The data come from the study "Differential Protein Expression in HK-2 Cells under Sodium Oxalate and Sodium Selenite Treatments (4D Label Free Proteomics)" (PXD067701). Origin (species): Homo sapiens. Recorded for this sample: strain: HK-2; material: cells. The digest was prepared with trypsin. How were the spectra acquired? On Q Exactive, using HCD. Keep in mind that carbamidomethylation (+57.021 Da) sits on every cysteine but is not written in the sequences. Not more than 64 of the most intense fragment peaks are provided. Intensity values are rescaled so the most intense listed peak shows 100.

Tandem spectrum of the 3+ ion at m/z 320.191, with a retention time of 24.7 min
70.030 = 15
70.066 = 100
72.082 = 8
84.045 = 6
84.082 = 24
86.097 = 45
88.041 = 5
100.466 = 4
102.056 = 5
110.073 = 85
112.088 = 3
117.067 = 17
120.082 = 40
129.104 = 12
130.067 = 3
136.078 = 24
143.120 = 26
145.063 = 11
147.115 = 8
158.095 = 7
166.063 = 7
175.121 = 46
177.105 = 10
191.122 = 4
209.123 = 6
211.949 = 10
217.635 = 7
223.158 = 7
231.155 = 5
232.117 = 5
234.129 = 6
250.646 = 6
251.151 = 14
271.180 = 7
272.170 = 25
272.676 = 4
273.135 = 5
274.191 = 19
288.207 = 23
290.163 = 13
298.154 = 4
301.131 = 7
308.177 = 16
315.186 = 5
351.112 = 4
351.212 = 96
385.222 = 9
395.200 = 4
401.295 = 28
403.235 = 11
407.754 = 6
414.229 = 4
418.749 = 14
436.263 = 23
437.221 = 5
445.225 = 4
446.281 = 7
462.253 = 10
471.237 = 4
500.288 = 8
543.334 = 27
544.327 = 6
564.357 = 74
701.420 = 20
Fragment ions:
y1 +R: 175.121
y2 +L: 288.207
y3 +L: 401.295
y4 +Y: 564.357
y5 +H: 701.420
y5^2+: 351.212
y6^2+ +L: 407.754
y6^3+: 272.170
y7^2+ +G: 436.263
b2 +SG: 145.063
b4 +LH: 395.200
y1-NH3: 158.095
y2-NH3: 271.180
a2: 117.067
int LH-CO: 223.158
int LH: 251.151
int HY: 301.131
int GLH: 308.177
int GLHY: 471.237
Imm-L/I: 86.097
Imm-H: 110.073
Imm-R-NH3: 112.088
Imm-Y: 136.078
Best hit: SGLHYLLR (prob. 0.99)
Modified residues: none | Chemical formula: C44H71N13O11 | Monoisotopic mass: 957.5396 Da | Explained intensity: 55% | Cleavages seen: 7 of 7 | Specificity: one end was not made by the enzyme | Order not fixed by the main ion series: none